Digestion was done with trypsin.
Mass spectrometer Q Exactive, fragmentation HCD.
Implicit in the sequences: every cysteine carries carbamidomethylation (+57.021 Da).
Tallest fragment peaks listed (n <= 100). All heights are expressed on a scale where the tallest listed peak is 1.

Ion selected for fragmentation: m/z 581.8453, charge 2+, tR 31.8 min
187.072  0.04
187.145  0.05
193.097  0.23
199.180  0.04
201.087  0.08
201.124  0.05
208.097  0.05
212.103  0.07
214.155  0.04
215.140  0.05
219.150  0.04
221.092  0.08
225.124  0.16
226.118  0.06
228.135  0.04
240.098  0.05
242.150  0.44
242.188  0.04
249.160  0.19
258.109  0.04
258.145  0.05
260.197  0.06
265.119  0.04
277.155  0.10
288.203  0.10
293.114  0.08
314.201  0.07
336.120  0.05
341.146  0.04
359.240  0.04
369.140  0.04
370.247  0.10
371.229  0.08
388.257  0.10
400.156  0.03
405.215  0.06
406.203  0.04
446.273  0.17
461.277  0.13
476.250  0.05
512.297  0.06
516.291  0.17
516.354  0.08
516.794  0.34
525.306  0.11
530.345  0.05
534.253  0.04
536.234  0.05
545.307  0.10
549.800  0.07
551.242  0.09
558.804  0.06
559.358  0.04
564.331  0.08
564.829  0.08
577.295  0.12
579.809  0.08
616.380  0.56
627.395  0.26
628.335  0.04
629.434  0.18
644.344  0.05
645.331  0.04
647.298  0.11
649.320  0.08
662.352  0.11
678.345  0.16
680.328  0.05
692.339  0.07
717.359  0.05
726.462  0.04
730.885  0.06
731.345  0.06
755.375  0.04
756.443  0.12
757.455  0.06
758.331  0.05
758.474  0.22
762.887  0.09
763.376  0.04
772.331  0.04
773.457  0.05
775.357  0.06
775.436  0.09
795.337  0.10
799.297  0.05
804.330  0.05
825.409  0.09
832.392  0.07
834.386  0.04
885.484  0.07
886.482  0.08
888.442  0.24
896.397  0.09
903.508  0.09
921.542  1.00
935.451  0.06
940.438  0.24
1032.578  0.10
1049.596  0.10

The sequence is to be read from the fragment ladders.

With m/z 581.8453 and charge 2+, the precursor has a neutral mass of 1161.676 Da.

The y ladder begins at 19.018 (water plus a proton) and is read from the C-terminus:
y2 260.197: +241.179 = a gap that may be K + L/I (this step gives no order)
y3 388.257: +128.060 = Q
y4 516.354: +128.097 = K
y5 629.434: +113.080 = L/I
y6 758.474: +129.040 = E
y7 921.542: +163.068 = Y
y8 1049.596: +128.054 = Q
From: last y ion; to: whole peptide (MH+); difference: 113.09 = L/I

With a proton (1.007) as the starting point, the b ladder from the N-terminus reads:
b2 242.150: +241.143 = a gap that may be L/I + Q (this step gives no order)
b3 405.215: +163.065 = Y
b4 534.253: +129.038 = E
b6 775.436: +241.183 = a gap that may be K + L/I (this step gives no order)
b7 903.508: +128.072 = Q
From the final b ion to the full peptide (MH+, water subtracted): 241.16 = a gap that may be K + L/I (this step gives no order)

Partial sequence: LQYELKQ<241.179>. Any L could be I.

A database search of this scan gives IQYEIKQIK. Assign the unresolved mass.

241.179 Da is IK, whose residues add up to 241.179.
Its calculated mass is 1161.676 Da, and the precursor gives 1161.676.

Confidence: confident
Fragment matches: 214.16 (a2), 225.12 (b2-17), 242.15 (b2), 242.19 (y2-18), 260.20 (y2), 370.25 (y3-18), 371.23 (y3-17), 388.26 (y3), 405.22 (b3), 461.28 (y7^2), 516.29 (y8-18^2), 516.35 (y4), 516.79 (y8-17^2), 525.31 (y8^2), 534.25 (b4), 629.43 (y5), 758.47 (y6), 775.44 (b6), 885.48 (b7-18), 886.48 (b7-17), 903.51 (b7), 921.54 (y7), 1032.58 (y8-17), 1049.60 (y8)